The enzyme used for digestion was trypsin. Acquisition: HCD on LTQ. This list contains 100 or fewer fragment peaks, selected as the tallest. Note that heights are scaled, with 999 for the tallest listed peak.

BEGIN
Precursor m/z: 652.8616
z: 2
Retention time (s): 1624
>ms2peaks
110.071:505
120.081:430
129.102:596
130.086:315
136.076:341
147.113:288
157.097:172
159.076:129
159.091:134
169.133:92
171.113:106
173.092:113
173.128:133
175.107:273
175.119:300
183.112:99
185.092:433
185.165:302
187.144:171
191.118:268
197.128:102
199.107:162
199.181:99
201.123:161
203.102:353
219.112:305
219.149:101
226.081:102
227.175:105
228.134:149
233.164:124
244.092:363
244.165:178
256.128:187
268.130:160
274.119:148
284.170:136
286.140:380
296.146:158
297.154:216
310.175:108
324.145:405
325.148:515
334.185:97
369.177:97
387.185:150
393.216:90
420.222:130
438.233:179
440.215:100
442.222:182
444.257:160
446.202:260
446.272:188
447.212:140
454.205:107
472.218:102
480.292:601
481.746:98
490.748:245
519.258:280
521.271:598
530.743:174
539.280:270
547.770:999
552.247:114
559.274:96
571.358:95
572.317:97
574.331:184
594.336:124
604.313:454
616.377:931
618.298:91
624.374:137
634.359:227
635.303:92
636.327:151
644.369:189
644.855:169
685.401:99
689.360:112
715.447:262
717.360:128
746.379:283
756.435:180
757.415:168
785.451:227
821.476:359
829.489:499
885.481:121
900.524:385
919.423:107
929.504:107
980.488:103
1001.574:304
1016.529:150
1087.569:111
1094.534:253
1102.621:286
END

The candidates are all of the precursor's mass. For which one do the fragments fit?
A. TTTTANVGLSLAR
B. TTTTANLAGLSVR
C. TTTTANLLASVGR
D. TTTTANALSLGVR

The answer is A, TTTTANVGLSLAR.

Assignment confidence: 99%
Fragment matches:
mz,ion
175.107,a2
175.119,y1
185.092,b2-H2O
203.102,b2
286.140,b3-H2O
387.185,b4-H2O
446.272,y4
616.377,y6
715.447,y7
829.489,y8
900.524,y9
1001.574,y10
1102.621,y11